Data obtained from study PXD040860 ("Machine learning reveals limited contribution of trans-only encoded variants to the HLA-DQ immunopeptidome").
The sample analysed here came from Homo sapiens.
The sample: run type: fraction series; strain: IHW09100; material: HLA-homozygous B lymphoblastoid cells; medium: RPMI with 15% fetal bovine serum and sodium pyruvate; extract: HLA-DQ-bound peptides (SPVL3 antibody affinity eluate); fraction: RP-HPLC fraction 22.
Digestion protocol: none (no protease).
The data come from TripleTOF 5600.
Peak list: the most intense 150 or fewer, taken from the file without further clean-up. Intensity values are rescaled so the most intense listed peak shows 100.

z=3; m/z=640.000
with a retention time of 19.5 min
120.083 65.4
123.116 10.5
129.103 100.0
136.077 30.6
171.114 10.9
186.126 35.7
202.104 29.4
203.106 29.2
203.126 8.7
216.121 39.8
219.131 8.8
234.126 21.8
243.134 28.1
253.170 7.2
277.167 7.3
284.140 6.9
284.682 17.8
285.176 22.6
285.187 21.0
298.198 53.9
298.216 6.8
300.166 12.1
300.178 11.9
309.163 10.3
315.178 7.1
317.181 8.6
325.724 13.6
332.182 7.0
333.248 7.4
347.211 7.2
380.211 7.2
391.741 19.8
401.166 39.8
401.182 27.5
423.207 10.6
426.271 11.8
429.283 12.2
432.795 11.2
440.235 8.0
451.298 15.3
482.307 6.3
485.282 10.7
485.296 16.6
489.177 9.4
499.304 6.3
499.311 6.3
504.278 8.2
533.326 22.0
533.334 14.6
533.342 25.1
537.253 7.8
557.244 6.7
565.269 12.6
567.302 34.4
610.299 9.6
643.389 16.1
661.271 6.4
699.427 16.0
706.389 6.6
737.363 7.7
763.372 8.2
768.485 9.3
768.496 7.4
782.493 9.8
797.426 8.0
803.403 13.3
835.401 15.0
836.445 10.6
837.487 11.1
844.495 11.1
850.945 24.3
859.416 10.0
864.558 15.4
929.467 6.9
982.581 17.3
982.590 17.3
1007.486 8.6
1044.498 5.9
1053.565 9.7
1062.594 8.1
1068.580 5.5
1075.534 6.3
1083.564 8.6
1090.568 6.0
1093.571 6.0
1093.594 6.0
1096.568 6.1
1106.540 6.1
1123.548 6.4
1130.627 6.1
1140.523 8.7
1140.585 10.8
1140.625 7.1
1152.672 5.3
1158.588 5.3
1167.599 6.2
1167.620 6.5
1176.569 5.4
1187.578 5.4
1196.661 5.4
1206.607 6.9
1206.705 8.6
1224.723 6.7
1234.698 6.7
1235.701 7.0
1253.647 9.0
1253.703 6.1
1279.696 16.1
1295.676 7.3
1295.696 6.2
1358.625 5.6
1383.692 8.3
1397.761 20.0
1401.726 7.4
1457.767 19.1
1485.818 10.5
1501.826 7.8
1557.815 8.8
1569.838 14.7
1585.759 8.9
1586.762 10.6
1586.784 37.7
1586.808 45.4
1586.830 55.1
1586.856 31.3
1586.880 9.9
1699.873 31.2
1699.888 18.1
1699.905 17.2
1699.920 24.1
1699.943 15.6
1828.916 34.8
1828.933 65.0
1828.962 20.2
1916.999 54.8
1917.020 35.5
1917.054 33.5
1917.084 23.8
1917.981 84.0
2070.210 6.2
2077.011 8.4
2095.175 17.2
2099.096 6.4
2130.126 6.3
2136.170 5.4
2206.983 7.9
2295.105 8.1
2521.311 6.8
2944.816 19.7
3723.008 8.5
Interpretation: GKNFSAGGHKVGLGFELEA, 99%
Monoisotopic mass: 1916.9745 Da
Share of listed intensity explained: 17%
Bonds covered: 9 of 18
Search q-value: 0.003
Source protein: Non-selective voltage-gated ion channel VDAC3 (VDAC3, Q9Y277)
Protein positions: 265-283
Organism: Homo sapiens
Precursor neutral mass: 1916.978 Da
Stretches of unproven order: G1-K2, F4-H9, K10-V11, L13-F15
Ions assigned:
- y3, 332.182
- y8, 835.401
- y10, 1062.594
- b2, 186.126
- b3, 300.166
- b11, 1083.564
- b12, 1140.585
- b15, 1457.767
- b16, 1586.808
- b17, 1699.888
- b18, 1828.933
- y13-H2O, 1295.676
- b12-NH3, 1123.548
- p, 1917.981
- immonium F, 120.083